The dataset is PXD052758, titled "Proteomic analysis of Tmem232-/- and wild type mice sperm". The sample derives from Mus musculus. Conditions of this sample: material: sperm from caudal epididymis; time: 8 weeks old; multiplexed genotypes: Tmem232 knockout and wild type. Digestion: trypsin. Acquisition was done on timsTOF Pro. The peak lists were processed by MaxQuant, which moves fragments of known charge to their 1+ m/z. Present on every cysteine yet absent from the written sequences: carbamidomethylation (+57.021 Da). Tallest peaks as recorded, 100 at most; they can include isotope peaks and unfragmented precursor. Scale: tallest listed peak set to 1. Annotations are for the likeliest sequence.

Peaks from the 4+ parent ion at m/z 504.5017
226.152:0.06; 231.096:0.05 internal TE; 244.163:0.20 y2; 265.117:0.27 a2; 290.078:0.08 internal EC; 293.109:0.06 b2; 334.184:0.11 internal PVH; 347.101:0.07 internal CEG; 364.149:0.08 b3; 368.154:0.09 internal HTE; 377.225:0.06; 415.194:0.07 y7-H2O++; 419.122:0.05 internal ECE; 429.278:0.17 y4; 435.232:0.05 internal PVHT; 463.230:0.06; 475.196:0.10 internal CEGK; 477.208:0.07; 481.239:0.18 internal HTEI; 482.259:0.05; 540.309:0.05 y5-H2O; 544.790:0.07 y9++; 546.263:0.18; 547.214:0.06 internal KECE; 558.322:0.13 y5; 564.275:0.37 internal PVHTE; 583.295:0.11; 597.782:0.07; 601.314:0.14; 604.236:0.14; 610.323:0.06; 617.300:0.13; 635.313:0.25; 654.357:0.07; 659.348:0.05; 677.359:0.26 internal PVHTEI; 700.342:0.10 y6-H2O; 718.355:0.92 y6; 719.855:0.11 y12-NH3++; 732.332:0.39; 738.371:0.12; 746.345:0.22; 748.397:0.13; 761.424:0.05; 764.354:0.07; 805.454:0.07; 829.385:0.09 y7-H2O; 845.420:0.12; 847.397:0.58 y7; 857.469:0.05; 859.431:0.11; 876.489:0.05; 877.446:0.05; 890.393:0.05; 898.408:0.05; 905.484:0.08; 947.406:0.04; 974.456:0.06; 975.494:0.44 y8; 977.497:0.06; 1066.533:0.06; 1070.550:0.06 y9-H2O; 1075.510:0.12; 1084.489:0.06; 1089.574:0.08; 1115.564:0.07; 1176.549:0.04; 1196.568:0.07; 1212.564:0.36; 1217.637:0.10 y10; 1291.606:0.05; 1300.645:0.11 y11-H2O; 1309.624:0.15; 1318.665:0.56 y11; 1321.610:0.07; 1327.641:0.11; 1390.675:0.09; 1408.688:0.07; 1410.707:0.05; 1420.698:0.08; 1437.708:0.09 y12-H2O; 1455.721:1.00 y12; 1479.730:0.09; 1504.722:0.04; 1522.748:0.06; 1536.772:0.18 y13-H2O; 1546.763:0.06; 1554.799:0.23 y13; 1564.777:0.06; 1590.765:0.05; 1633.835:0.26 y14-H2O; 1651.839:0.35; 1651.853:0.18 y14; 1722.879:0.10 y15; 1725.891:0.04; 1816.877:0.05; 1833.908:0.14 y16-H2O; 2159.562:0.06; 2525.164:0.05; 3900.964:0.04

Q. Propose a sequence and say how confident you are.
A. YEAPVHTEIKECEGKPK - 0.99

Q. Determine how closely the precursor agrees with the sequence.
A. The m/z calculates to 504.5030, so the error is -2.6 ppm.